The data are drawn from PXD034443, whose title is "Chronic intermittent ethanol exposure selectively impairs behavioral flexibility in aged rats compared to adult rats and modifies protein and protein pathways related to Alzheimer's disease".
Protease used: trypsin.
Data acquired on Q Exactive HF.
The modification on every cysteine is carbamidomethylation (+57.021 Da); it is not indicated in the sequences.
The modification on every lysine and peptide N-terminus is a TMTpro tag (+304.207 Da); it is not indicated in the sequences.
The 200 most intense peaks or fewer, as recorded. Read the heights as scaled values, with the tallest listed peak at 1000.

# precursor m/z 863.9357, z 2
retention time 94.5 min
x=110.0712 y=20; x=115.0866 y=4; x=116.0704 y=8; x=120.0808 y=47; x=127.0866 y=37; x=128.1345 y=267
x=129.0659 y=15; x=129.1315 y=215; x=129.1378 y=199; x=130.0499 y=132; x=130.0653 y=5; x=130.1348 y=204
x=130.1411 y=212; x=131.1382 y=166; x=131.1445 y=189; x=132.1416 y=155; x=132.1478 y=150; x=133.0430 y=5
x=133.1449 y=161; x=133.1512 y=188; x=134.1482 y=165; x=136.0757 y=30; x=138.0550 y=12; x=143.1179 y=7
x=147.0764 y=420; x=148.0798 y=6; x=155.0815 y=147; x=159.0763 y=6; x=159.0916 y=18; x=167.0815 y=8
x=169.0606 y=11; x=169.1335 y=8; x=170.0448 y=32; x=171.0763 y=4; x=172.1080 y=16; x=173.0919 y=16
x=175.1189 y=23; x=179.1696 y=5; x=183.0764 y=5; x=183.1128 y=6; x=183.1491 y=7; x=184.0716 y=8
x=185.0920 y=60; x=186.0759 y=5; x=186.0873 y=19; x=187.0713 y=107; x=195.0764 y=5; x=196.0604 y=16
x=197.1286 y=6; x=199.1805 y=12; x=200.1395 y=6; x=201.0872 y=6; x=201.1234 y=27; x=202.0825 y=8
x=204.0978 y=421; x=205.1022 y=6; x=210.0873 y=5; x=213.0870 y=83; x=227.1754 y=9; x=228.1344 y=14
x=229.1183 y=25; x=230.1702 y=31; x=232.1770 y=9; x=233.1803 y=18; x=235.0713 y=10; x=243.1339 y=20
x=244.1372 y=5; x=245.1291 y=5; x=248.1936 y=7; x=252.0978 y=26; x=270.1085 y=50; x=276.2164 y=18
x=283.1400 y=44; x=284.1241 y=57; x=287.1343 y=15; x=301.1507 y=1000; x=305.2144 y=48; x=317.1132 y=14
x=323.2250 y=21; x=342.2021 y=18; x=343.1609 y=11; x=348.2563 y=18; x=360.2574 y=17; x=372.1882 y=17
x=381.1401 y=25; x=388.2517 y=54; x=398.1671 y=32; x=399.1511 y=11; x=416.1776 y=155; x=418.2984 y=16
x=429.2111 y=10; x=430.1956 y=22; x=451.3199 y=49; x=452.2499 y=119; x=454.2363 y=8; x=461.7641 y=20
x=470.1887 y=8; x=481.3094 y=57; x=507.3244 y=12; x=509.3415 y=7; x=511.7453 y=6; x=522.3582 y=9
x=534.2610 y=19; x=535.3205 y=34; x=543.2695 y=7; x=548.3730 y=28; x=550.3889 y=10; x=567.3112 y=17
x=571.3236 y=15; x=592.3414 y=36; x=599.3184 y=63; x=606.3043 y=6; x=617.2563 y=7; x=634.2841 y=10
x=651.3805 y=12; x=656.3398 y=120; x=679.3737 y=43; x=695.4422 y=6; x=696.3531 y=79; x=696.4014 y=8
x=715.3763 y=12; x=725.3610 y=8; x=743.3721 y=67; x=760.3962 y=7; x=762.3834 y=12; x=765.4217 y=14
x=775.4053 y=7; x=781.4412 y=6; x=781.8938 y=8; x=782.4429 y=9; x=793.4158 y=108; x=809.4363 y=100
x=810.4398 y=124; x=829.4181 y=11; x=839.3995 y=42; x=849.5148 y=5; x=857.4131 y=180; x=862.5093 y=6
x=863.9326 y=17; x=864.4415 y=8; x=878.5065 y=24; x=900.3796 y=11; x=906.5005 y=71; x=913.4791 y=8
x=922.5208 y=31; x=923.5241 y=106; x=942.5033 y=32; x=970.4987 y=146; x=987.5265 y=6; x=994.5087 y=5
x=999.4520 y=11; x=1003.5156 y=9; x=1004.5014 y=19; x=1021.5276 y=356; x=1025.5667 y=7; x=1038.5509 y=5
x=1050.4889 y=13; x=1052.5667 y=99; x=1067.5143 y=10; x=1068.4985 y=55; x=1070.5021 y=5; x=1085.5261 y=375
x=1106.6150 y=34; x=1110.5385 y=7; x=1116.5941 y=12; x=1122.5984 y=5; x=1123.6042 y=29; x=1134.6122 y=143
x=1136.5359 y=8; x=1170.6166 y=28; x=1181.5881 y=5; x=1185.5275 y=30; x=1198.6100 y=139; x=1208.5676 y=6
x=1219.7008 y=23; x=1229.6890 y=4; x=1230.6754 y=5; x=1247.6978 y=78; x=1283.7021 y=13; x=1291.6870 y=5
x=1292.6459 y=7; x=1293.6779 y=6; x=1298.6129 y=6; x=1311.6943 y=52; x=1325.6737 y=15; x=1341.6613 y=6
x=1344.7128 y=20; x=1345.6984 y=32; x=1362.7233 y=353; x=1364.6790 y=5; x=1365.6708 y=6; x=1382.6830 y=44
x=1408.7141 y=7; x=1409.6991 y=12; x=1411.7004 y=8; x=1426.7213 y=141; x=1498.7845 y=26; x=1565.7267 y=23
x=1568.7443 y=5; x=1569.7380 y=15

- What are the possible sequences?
  1. M(+15.99)FGSNLDLLDPGQ (confidence 99%)

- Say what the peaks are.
  * 301.1507 = y3
* 204.0978 = y2
* 147.0764 = y1
* 1085.5261 = b7
* 1021.5276 = b7-CH4SO
* 1362.7233 = b10-CH4SO
* 128.1345 = tag reporter
* 129.1315 = tag reporter
* 130.1411 = tag reporter
* 130.1348 = tag reporter
* 129.1378 = tag reporter
* 131.1445 = tag reporter
* 133.1512 = tag reporter
* 857.4131 = b5
* 131.1382 = tag reporter
* 134.1482 = tag reporter
* 133.1449 = tag reporter
* 132.1416 = tag reporter
* 416.1776 = y4
* 132.1478 = tag reporter
* 155.0815 = PG internal
* 970.4987 = b6
* 1134.6122 = b8-CH4SO
* 1426.7213 = b10
* 1198.6100 = b8
* 656.3398 = b3
* 452.2499 = b1
* 793.4158 = b5-CH4SO
* 187.0713 = y2-NH3
* 213.0870 = DP internal
* 1247.6978 = b9-CH4SO
* 906.5005 = b6-CH4SO
* 743.3721 = b4
* 599.3184 = b2
* 185.0920 = DP-CO internal
* 284.1241 = y3-NH3
* 1068.4985 = b7-NH3
* 1311.6943 = b9
* 270.1085 = DPG internal
* 305.2144 = tag ion
* 120.0808 = F immonium
* 283.1400 = y3-H2O
* 679.3737 = b4-CH4SO
* 839.3995 = b5-H2O
* 127.0866 = PG-CO internal
* 592.3414 = b3-CH4SO
* 535.3205 = b2-CH4SO
* 398.1671 = y4-H2O
* 942.5033 = a6
* 1170.6166 = a8
* 201.1234 = LD-CO internal
* 229.1183 = LD internal
* 430.1956 = SNLD internal
* 186.0873 = y2-H2O
* 342.2021 = LDL internal
* 863.9326 = p^2+
* 372.1882 = GSNL internal
* 129.0659 = y1-H2O
* 571.3236 = a2
* 228.1344 = NL internal
* 1283.7021 = a9
* 715.3763 = a4
* 1409.6991 = b10-NH3
* 199.1805 = LL-CO internal
* 829.4181 = a5
* 399.1511 = y4-NH3
* 343.1609 = NLD internal
* 1067.5143 = b7-H2O
* 227.1754 = LL internal
* 184.0716 = SN-H2O internal
* 864.4415 = p^2+ isotope
* 202.0825 = SN internal
* 725.3610 = b4-H2O
* 1408.7141 = b10-H2O
* 1110.5385 = y11-H2O
* 200.1395 = NL-CO internal
* 205.1022 = y2 isotope
* 148.0798 = y1 isotope
* 1293.6779 = b9-H2O
* 1181.5881 = b8-NH3

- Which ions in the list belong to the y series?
  y1, y2, y3 and y4.

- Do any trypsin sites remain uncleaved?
  Zero.

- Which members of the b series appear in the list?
  b1, b2, b3, b4, b5, b6, b7, b8, b9 and b10.

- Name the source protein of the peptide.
  cAMP-dependent protein kinase type II-alpha regulatory subunit (Prkar2a, P12368), residues 389 to 401.